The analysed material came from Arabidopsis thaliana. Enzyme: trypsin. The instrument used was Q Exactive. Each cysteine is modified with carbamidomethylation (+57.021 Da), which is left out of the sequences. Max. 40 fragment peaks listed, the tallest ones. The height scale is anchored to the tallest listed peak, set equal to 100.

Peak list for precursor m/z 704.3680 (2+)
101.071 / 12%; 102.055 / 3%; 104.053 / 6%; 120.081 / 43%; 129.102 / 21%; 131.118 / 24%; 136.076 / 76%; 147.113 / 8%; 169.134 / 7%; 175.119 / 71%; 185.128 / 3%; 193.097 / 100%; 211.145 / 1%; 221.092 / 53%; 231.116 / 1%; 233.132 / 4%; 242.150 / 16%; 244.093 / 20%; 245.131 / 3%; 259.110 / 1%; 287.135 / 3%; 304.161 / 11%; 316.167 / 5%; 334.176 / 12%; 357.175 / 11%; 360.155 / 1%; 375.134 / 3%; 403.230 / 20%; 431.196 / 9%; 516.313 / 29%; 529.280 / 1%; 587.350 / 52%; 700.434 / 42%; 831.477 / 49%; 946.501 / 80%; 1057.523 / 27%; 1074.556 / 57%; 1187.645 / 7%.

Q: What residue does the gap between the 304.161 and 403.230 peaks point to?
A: The gap amounts to 99.069; the matching residue is valine (V) at residue mass 99.068.

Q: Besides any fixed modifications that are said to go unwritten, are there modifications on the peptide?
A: No, none.

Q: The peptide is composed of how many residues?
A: Its length is 12 residues.

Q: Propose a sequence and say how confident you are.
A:
1. GYLQDMLALVER (0.99)

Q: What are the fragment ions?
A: a2 at 193.10, y8 at 946.50, immonium Y at 136.08, y1 at 175.12, y9 at 1074.56, b2 at 221.09, y5 at 587.35, y7 at 831.48, y6 at 700.43, y4 at 516.31, y9-17 at 1057.52, int(QD) at 244.09, y3 at 403.23, int(LQ) at 242.15, immonium Q at 101.07, b3 at 334.18, int(LQD) at 357.18, y2 at 304.16, int(DMLA) at 431.20, y10 at 1187.65, immonium M at 104.05, b3-18 at 316.17, int(ML) at 245.13, immonium E at 102.06, int(LA) at 185.13, int(QDM) at 375.13, y2-17 at 287.14

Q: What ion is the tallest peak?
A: mz=193.097; ion=a2; description=the first 2 residues (GY), charge 1+, minus CO

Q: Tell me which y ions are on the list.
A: y1, y2, y3, y4, y5, y6, y7, y8, y9 and y10.

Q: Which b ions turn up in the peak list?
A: b2 and b3.